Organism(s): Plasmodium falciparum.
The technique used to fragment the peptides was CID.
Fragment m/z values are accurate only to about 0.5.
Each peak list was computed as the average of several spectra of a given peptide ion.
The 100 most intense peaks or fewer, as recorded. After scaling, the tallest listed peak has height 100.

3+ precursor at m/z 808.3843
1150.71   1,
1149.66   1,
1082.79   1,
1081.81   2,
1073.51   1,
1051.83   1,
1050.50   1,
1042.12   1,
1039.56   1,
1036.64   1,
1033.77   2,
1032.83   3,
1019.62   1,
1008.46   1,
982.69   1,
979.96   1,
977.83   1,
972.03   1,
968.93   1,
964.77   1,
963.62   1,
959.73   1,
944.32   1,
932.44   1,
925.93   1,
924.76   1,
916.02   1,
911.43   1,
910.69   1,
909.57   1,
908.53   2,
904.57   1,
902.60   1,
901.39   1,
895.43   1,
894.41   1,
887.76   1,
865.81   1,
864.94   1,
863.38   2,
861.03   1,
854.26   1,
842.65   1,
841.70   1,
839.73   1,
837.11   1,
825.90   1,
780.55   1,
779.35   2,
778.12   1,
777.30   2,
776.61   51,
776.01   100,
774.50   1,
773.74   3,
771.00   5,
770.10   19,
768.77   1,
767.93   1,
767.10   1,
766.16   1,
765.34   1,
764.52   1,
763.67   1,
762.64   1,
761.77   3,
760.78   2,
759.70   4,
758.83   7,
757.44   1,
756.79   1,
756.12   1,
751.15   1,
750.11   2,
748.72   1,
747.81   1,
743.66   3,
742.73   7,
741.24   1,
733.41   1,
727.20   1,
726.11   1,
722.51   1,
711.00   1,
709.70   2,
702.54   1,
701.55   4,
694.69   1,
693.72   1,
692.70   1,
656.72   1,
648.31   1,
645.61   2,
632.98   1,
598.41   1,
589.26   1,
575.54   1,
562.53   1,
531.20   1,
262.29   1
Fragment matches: nothing assigned
Peptide call: unidentified